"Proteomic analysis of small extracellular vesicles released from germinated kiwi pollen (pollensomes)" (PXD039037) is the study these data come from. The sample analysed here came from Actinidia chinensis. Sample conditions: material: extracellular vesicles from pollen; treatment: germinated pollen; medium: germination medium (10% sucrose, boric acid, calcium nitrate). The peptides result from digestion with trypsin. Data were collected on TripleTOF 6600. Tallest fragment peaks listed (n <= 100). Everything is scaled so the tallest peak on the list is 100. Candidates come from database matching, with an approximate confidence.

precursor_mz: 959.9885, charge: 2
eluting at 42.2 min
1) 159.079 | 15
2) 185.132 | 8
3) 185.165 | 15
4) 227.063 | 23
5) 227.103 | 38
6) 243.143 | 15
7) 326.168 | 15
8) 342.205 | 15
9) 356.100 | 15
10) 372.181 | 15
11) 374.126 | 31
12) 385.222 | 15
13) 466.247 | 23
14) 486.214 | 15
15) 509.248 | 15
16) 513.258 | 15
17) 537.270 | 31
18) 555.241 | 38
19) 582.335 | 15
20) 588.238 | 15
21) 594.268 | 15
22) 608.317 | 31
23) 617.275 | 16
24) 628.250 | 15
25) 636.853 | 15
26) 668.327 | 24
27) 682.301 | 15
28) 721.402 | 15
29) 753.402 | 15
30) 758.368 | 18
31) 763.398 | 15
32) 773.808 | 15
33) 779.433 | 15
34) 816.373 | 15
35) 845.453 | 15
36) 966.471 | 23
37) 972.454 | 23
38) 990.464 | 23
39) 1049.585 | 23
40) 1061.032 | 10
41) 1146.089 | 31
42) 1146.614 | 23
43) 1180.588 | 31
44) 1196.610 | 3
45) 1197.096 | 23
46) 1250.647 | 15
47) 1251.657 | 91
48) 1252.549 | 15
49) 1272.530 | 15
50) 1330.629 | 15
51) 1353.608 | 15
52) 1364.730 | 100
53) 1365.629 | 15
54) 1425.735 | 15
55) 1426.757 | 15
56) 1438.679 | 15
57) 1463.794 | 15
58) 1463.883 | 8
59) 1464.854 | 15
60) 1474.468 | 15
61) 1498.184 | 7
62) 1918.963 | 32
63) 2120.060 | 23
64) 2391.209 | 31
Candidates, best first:
1. NDPEVLAMTNLIAAYQR [0.99]
Modified residues: none; Calculated mass: 1917.9618 Da; Precursor error: +0.3 ppm; Explained intensity: 36%; Backbone bonds with an ion: 9 of 16; Neutral mass: 1917.962 Da; Residues whose order the peaks leave open: N1-D2, P3-E4, A7-M8, T9-L11, Y15-R17
Peak assignments: {"342.205": "internal EVL", "466.247": "y(3)", "537.270": "y(4)", "555.241": "b(5)", "608.317": "y(5)", "668.327": "b(6)", "721.402": "y(6)", "845.453": "y(15)²⁺", "1049.585": "y(9)", "1180.588": "b(11)-H2O", "1251.657": "y(11)", "1364.730": "y(12)", "1463.794": "y(13)", "1918.963": "p"}